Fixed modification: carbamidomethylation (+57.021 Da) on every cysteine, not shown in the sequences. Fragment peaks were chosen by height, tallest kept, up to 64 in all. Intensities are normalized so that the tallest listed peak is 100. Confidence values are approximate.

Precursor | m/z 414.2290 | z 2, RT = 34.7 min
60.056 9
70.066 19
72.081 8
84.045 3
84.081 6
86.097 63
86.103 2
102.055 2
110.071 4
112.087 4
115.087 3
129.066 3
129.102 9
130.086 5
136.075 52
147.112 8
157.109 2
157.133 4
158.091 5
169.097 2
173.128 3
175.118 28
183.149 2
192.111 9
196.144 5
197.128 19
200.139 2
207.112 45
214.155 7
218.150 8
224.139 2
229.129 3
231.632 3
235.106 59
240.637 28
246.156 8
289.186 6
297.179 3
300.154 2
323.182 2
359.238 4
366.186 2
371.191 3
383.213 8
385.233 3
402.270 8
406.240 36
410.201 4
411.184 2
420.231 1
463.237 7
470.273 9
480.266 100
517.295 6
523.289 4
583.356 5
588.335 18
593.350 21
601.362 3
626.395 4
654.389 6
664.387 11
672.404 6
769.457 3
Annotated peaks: 175.118 -> y1 +R, 246.156 -> y2 +A, 383.213 -> y3 +H, 480.266 -> y4 +P, 240.637 -> y4²⁺, 593.350 -> y5 +L, 297.179 -> y5²⁺, 664.387 -> y6 +A, 235.106 -> b2 +YA, 157.109 -> y1-H2O, 158.091 -> y1-NH3, 229.129 -> y2-NH3, 366.186 -> y3-NH3, 463.237 -> y4-NH3, 207.112 -> a2, 70.066 -> Imm-P, 86.097 -> Imm-L/I, 110.071 -> Imm-H, 112.087 -> Imm-R-NH3, 136.075 -> Imm-Y
Suggested sequence: YALPHAR
Estimated probability: 99%
Next best: none
Modified residues: none | Molecular formula: C38H58N12O9 | Calculated mass: 826.4450 Da | Bond coverage: 6 of 6 | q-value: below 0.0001 | Protein match: ATP-dependent Clp protease proteolytic subunit (clpP, A0A9R0UC01) | Location: 114-120 | Measured neutral mass: 826.443 Da

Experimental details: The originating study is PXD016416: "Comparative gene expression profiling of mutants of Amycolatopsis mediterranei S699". The sample is from Amycolatopsis mediterranei S699. Cells lysed in SDS/DTT buffer with heat-freeze cycles and bead beating, acetone/TCA precipitation, trypsin digestion (in-solution or in-gel), nanoLC C18 reversed-phase with data-dependent MS/MS on an Orbitrap. Experimental condition: material: cells. Protein cleavage by trypsin. Data were collected on Q Exactive.